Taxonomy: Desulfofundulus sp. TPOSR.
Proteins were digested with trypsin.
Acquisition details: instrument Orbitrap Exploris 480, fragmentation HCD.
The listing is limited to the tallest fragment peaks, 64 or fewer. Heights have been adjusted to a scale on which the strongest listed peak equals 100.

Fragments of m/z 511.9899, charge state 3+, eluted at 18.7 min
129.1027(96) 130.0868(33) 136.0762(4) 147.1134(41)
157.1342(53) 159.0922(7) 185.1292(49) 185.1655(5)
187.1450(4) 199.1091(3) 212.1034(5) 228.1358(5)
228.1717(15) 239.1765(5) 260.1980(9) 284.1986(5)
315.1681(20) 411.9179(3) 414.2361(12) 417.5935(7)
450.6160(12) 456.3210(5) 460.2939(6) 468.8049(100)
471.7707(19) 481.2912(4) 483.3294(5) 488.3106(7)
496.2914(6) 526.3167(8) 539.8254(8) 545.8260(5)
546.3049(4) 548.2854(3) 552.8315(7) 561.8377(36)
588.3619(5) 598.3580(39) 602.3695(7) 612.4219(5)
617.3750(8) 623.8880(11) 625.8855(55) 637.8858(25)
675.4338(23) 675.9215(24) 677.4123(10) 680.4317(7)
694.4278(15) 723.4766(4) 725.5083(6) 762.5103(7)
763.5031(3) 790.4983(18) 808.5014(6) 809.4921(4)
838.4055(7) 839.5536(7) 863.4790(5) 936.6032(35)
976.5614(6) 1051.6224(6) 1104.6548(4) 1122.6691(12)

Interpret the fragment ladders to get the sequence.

The precursor's neutral mass is 1532.948 Da, given m/z 511.9899 and charge 3+.

With water plus a proton (19.018) as the starting point, the y ladder from the C-terminus reads:
y1 147.1134: +128.0956 = K
y2 260.1980: +113.0846 = L/I
y4 456.3210: +196.1230 = a gap that could be P + V
y5 612.4219: +156.1009 = R
y6 725.5083: +113.0864 = L/I
y7 839.5536: +114.0453 = N
y8 936.6032: +97.0496 = P
y9 1051.6224: +115.0192 = D
y10 1122.6691: +71.0467 = A
Spacing between the final y ion and MH+: 411.29 = a gap (residues unknown)

b ions, from the N-terminus, starting at a proton (1.007):
b2 185.1292: +184.1219 = a gap that could be A + L/I
b3 284.1986: +99.0694 = V
b5 483.3294: +199.1308 = a gap that could be A + K
b6 598.3580: +115.0286 = D

The complement of y 1122.6691 lies 128.09 from b 284.1986: K

What the steps support is (184.1219 Da)VKADPNLR(196.1230 Da)LK; they leave the rest open. I and L are not distinguished.

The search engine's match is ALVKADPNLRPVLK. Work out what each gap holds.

184.1219: AL, 184.121 by calculation
196.1230: PV, 196.121 by calculation
Calculated mass 1532.940 Da; observed 1532.948 Da.

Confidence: firm
Marked peaks:
y1: 147.1134
y2: 260.1980
y4: 456.3210
y5: 612.4219
y6: 725.5083
y7: 839.5536
y8: 936.6032
y8++: 468.8049
y9: 1051.6224
y9++: 526.3167
y10: 1122.6691
y10++: 561.8377
y11++: 625.8855
y11+++: 417.5935
y12+++: 450.6160
y13+++: 488.3106
b2: 185.1292
b3: 284.1986
b5: 483.3294
b6: 598.3580
b10++: 539.8254
b12++: 637.8858
b13++: 694.4278
y1-H2O: 129.1027
y1-NH3: 130.0868
y8-NH3++: 460.2939
y10-H2O: 1104.6548
y10-H2O++: 552.8315
y11-NH3++: 617.3750
a2: 157.1342
int(PN): 212.1034
int(NL): 228.1358
int(VK): 228.1717
int(KAD): 315.1681
int(VKAD): 414.2361
int(PNLR): 481.2912
int(PNLRPV): 677.4123